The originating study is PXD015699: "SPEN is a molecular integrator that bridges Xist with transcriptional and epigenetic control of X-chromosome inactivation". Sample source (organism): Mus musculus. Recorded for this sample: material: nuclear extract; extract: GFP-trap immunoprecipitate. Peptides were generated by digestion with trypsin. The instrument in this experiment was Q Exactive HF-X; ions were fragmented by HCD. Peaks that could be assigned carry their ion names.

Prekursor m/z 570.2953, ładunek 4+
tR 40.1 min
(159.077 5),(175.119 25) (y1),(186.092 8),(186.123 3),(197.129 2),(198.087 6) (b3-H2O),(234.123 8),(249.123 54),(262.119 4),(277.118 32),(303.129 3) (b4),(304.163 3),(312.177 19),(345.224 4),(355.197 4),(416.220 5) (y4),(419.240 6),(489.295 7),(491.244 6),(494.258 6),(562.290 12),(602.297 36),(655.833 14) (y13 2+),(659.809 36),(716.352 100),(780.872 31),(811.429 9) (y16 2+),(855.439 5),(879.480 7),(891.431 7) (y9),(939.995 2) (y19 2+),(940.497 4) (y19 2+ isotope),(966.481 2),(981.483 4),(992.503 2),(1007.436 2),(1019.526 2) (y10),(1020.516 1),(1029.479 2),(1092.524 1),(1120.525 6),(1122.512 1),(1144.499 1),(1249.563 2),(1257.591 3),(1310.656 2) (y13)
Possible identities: {"GSASPGLSPLTPGHKGASPYGSPR": "90%"}
Modified residues: none | Molecular formula: C99H156N30O32 | Monoisotopic mass: 2277.1502 Da | Mass error: +0.8 ppm | Backbone bonds with an ion: 8 of 23 | Protein: Telomere-associated protein RIF1 (Rif1, Q6PR54) | Residues: 384-407 | Taxon: Mus musculus | Precursor neutral mass: 2277.152 Da | Order not shown by the fragments: G1-S4, G6-S8, P9-T11, P12-H14, G16-Y20, G21-P23